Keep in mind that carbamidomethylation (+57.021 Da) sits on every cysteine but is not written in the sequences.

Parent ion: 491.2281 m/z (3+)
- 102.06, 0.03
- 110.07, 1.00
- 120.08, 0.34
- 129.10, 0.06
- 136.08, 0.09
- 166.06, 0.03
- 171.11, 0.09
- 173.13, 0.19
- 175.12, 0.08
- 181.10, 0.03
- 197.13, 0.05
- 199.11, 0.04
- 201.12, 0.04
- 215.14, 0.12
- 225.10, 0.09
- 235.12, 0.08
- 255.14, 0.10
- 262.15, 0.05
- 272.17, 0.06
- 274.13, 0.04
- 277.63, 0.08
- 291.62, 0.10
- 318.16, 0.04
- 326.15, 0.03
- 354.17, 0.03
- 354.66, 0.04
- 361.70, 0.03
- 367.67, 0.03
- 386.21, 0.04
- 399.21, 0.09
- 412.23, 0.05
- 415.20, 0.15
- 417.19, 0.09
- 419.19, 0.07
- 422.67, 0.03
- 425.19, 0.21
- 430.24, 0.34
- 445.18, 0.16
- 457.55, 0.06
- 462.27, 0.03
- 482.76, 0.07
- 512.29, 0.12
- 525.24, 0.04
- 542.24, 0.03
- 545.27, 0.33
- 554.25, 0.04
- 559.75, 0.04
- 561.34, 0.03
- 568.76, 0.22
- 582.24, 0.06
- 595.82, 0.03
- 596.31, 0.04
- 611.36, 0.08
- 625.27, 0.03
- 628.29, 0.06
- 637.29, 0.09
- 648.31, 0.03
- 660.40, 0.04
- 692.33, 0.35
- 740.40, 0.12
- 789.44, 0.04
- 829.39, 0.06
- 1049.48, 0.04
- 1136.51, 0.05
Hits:
#1 TPHSGYHFDGTPR (99%)
Modifications: none | Elemental formula: C65H90N20O20 | Theoretical neutral mass: 1470.6640 Da | Mass error: -1.1 ppm | Neutral mass: 1470.662 Da | Order not fixed by the main ion series: G5-Y6, G10-T11
Fragment annotation: 110.07: imm H; 120.08: imm F; 136.08: imm Y; 171.11: a2; 175.12: y1; 181.10: b2-H2O; 199.11: b2; 225.10: int(HS); 235.12: int(PH); 255.14: y2-NH3; 272.17: y2; 318.16: b3-H2O; 412.23: y4-H2O; 415.20: y7²⁺; 425.19: y11³⁺; 430.24: y4; 445.18: int(HSGY); 457.55: y12³⁺; 525.24: y9²⁺; 542.24: int(PHSGY); 545.27: y5; 559.75: y10-H2O²⁺; 568.76: y10²⁺; 625.27: b6-H2O; 628.29: y11-H2O²⁺; 637.29: y11²⁺; 692.33: y6; 829.39: y7; 1049.48: y9; 1136.51: y10
Probable co-eluting peptide: ELEVIHSR (2+, m/z 491.77): 262.15: y2; 399.21: y3; 512.29: y4; 611.36: y5; 740.40: y6

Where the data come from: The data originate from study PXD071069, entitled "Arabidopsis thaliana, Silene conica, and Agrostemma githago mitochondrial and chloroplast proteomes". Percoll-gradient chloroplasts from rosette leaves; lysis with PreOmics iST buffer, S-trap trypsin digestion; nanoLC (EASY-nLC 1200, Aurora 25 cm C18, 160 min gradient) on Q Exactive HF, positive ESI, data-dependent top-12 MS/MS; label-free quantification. Sample conditions: organism: Arabidopsis thaliana; strain: Col-0; material: purified chloroplasts from rosette leaves; time: about 9 weeks after sowing; medium: potting mix, short day (10 h light); extract: PreOmics iST lysis, S-trap tryptic digest. The peptides come from proteins digested with trypsin. The measurements used Q Exactive HF as the mass spectrometer and HCD for fragmentation.